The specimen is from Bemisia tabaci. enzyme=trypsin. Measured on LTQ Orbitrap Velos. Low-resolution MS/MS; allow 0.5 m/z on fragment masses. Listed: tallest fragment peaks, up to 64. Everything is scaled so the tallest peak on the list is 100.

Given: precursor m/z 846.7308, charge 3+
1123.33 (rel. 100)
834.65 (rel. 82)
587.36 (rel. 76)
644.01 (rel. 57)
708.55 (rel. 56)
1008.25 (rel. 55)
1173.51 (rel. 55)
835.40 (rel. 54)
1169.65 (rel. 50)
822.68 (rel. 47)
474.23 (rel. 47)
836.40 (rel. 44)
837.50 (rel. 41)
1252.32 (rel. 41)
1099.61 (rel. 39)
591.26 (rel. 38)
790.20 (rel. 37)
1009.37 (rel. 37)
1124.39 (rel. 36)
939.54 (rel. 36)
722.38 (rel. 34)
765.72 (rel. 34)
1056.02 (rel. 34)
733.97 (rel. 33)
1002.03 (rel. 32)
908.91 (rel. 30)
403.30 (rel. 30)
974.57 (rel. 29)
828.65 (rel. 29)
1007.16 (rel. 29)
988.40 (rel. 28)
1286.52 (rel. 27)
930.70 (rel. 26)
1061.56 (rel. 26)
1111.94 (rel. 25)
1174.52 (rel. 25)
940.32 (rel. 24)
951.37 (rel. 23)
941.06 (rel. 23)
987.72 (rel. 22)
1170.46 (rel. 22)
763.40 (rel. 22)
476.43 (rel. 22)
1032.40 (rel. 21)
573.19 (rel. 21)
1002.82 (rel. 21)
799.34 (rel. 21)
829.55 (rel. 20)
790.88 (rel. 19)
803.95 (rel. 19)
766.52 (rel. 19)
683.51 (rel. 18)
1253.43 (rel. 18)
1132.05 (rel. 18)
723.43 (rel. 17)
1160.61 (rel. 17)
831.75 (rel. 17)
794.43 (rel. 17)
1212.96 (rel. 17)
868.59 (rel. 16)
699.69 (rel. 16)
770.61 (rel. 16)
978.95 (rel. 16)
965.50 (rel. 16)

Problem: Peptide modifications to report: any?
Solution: Negative.

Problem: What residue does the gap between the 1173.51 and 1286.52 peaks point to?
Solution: The peaks are 113.01 apart, matching leucine or isoleucine (L/I) with residue mass 113.08.

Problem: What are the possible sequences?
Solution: LSDTFNRPEIIEDGDNMDSLTR
Assignment confidence: 0.99

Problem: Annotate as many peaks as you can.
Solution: 591.26: y5; 722.38: y6; 951.37: y8; 1008.25: y9; 1123.33: y10; 1252.32: y11; 683.51: y12++; 988.40: y17++; 1061.56: y18++; 1111.94: y19++; 1169.65: y20++; 1212.96: y21++; 1173.51: b10; 587.36: b10++; 1286.52: b11; 644.01: b11++; 708.55: b12++; 765.72: b13++; 794.43: b14++; 908.91: b16++; 974.57: b17++; 1132.05: b20++; 573.19: y5-H2O; 1160.61: y20-H2O++; 965.50: b17-H2O++; 476.43: y8++ or y4; 1032.40: b18++ or a9; 723.43: y6 13C; 1009.37: y9 13C; 1124.39: y10 13C; 1174.52: b10 13C; 1253.43: y11 13C

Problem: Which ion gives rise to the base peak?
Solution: m/z 1123.33: y10, the last 10 residues (DGDNMDSLTR), charge 1+.